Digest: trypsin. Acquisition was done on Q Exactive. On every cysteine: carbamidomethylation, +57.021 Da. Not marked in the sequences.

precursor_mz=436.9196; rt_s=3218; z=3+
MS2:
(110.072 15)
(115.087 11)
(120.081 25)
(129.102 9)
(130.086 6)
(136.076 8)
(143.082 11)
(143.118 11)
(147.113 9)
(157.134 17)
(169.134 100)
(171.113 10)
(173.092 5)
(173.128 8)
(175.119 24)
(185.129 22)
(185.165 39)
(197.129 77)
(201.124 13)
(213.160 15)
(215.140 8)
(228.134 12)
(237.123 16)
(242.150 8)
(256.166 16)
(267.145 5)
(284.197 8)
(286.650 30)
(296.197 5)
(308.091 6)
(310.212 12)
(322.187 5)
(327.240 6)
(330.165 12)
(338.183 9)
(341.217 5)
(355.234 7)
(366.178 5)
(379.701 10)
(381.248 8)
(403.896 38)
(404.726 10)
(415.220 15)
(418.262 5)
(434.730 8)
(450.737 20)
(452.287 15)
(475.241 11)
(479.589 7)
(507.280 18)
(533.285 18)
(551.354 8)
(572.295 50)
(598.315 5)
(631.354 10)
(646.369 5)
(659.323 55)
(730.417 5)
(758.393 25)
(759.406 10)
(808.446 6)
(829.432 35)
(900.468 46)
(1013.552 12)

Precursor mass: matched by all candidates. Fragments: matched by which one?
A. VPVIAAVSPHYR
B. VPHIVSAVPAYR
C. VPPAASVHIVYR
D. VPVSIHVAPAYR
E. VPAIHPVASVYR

Final answer: A, VPVIAAVSPHYR. Counting the matched b and y ions gives 18 for A, 3 for B, 4 for C, 6 for D and 4 for E.

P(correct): 0.99
What each peak is: 110.072 immonium H, 115.087 AA-CO internal, 136.076 immonium Y, 143.082 AA internal, 143.118 AV-CO internal, 157.134 IA-CO internal, 169.134 a(2), 171.113 AV internal, 175.119 y(1), 185.129 IA internal, 185.165 VI-CO internal, 197.129 b(2), 213.160 VI internal, 242.150 AAV internal, 256.166 IAA internal, 284.197 VIA internal, 286.650 y(4)++, 296.197 b(3), 310.212 PVI internal, 330.165 y(5)++, 338.183 y(2), 355.234 VIAA internal, 379.701 y(6)++, 381.248 PVIA internal, 403.896 y(11)+++, 415.220 y(7)++, 450.737 y(8)++, 452.287 PVIAA internal, 475.241 y(3), 507.280 y(9)++, 551.354 b(6), 572.295 y(4), 659.323 y(5), 758.393 y(6), 829.432 y(7), 900.468 y(8), 1013.552 y(9)